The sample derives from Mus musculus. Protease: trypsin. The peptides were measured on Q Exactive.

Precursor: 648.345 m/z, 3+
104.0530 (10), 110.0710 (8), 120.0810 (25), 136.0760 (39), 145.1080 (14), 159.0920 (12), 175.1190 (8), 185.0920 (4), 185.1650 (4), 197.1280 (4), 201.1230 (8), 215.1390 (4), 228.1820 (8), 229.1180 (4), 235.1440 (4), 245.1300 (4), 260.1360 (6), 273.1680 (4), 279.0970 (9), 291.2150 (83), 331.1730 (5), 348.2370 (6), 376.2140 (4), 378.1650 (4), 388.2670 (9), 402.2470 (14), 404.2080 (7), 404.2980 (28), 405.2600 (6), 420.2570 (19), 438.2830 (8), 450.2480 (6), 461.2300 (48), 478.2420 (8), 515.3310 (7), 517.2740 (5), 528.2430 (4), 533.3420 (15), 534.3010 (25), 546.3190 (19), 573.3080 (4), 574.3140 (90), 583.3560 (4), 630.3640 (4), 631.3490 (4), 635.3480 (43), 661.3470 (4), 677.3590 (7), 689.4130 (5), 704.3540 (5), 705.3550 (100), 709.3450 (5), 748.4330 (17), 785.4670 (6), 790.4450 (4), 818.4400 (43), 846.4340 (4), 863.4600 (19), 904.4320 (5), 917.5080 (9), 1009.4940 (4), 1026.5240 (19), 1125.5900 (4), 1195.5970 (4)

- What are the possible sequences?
  (+144.10)-GAMGIMLVYDITNEK(+144.10)
Probability: 0.99

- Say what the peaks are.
  104.0530 Imm-M
136.0760 Imm-Y
145.1080 intact tag
197.1280 internal IT-H2O
201.1230 internal DI-CO
215.1390 internal IT
229.1180 internal DI
245.1300 internal IM
273.1680 b2
279.0970 internal YD
291.2150 y1
376.2140 a3
378.1650 internal VYD
402.2470 y2-H2O
404.2080 b3
420.2570 y2
461.2300 b4
517.2740 y3-NH3
534.3010 y3
546.3190 a5
574.3140 b5
635.3480 y4
677.3590 a6
705.3550 b6
748.4330 y5
790.4450 a7
818.4400 b7
846.4340 y6-NH3
863.4600 y6
917.5080 b8
1009.4940 y7-NH3
1026.5240 y7
1125.5900 y8
1195.5970 b10

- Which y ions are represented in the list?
  y1, y2, y3, y4, y5, y6, y7 and y8.

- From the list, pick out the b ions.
  b2, b3, b4, b5, b6, b7, b8 and b10.